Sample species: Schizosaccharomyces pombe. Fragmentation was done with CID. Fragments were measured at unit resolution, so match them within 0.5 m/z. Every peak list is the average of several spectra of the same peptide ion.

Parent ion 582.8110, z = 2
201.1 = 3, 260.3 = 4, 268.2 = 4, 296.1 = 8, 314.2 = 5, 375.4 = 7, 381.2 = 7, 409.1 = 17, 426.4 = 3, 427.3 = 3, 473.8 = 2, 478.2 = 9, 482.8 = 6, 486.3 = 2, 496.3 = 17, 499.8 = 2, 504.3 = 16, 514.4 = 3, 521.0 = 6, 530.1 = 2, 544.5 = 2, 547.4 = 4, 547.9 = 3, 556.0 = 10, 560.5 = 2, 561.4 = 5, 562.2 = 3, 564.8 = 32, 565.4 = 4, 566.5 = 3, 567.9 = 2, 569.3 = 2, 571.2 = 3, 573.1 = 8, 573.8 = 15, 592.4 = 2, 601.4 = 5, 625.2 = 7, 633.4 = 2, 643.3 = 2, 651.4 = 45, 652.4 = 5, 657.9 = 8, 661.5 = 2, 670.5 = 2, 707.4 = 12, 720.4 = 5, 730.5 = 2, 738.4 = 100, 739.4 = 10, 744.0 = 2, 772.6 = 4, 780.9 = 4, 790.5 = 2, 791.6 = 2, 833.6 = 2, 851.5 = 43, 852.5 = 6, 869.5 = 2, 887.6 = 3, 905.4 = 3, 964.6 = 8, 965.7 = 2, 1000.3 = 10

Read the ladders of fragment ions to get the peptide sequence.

From precursor m/z 582.8110 and charge 2+, the neutral mass comes to 1163.607 Da.

The y ions, taken from the C-terminus, build up from water plus a proton (19.018):
y2 260.3: +241.3 = tentatively K/Q + L/I, order unknown
y3 375.4: +115.1 = D
y4 504.3: +128.9 = E
y5 651.4: +147.1 = F
y6 738.4: +87.0 = S
y7 851.5: +113.1 = L/I
y8 964.6: +113.1 = L/I
End of the y ladder to MH+: 200.0 = tentatively A + E, or C + P, or L/I + S, or T + V, order unknown

The b-ion series, read from the N-terminus, with a start of 1.007 (one proton):
b2 201.1: +200.1 = tentatively A + E, or C + P, or L/I + S, or T + V, order unknown
b3 314.2: +113.1 = L/I
b4 427.3: +113.1 = L/I
b5 514.4: +87.1 = S
b6 661.5: +147.1 = F
b7 790.5: +129.0 = E
b8 905.4: +114.9 = D
Last b ion to whole peptide (MH+, less water): 241.2 = tentatively K/Q + L/I, order unknown

So far the sequence reads [200.1]LLSFED[241.3], with masses in place of the unread parts. Read L as L or I.

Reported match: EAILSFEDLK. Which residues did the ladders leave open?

The gap of 200.1 is EA, calculated 200.080.
The gap of 241.3 is LK, calculated 241.179.
Total: 1163.607 Da calculated, 1163.607 Da from the precursor.

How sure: firm
Ions assigned:
b2 201.1
y2 260.3
b3 314.2
y3 375.4
y7^2+ 426.4
b4 427.3
y8^2+ 482.8
b5-H2O 496.3
y4 504.3
b5 514.4
p-H2O^2+ 573.8
b6-H2O 643.3
y5 651.4
y5 iso1 652.4
b6 661.5
y6-H2O 720.4
y6 738.4
y6 iso1 739.4
b7 790.5
y7 851.5
y7 iso1 852.5
b8 905.4
y8 964.6
y8 iso1 965.7